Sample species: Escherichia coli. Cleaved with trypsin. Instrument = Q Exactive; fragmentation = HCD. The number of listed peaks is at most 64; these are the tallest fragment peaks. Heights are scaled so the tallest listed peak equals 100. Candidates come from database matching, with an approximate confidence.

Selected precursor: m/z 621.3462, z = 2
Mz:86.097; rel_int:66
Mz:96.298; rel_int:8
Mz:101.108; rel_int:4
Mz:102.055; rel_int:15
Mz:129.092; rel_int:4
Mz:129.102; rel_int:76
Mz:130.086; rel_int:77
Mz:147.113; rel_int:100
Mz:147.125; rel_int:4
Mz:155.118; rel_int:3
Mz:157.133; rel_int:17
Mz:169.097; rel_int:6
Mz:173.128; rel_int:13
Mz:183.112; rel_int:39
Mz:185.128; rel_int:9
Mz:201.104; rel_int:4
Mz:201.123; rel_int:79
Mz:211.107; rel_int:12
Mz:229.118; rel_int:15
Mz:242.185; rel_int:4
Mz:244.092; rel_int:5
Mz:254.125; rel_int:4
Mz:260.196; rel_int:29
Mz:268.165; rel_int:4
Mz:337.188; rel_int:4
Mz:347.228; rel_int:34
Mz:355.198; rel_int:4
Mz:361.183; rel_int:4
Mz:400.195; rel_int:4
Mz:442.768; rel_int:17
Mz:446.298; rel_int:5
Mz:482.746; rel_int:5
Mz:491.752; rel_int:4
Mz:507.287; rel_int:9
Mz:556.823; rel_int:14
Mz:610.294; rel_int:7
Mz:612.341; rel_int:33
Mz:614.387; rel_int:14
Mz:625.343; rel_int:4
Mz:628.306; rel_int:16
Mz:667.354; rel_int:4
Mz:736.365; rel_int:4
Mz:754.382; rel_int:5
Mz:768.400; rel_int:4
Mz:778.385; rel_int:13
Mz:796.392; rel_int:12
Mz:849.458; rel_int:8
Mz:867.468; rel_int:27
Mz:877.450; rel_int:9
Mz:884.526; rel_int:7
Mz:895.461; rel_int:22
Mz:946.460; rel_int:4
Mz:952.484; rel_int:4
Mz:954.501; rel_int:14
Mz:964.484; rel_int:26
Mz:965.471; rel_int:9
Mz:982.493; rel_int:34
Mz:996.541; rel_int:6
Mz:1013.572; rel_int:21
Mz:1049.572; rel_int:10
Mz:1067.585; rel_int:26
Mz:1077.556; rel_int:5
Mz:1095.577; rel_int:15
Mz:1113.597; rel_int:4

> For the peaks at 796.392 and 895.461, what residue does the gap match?
The interval measures 99.069 and matches valine (V), residue mass 99.068.

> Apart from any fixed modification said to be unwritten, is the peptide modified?
Modifications to report: none.

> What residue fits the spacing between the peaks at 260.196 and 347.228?
Gap 87.032: serine (S), residue mass 87.032.

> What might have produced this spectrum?
EVENRPAVSLK
Chance of being right: 0.99
Alternative assignments: none in contention

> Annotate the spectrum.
{"imm. L/I": 86.097, "imm. K": 101.108, "a1": 102.055, "y1-H2O": 129.102, "y1-NH3": 130.086, "y1": 147.113, "PA internal": 169.097, "a2": 201.123, "b2-H2O": 211.107, "b2": 229.118, "y2-H2O": 242.185, "EN internal": 244.092, "y2": 260.196, "PAV internal": 268.165, "y3": 347.228, "PAVS internal": 355.198, "ENR internal": 400.195, "y8++": 442.768, "y4": 446.298, "b9-H2O++": 482.746, "b9++": 491.752, "y9++": 507.287, "y10++": 556.823, "b5-H2O": 610.294, "precursor-H2O++": 612.341, "y6": 614.387, "b5": 628.306, "a7": 768.400, "b7-H2O": 778.385, "b7": 796.392, "a8": 867.468, "b8-H2O": 877.450, "y8": 884.526, "b8": 895.461, "a9": 954.501, "b9-H2O": 964.484, "b9-NH3": 965.471, "b9": 982.493, "y9-NH3": 996.541, "y9": 1013.572, "a10": 1067.585, "b10-H2O": 1077.556, "b10": 1095.577}

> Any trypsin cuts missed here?
None were missed.

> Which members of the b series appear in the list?
b2, b5, b7, b8, b9 and b10.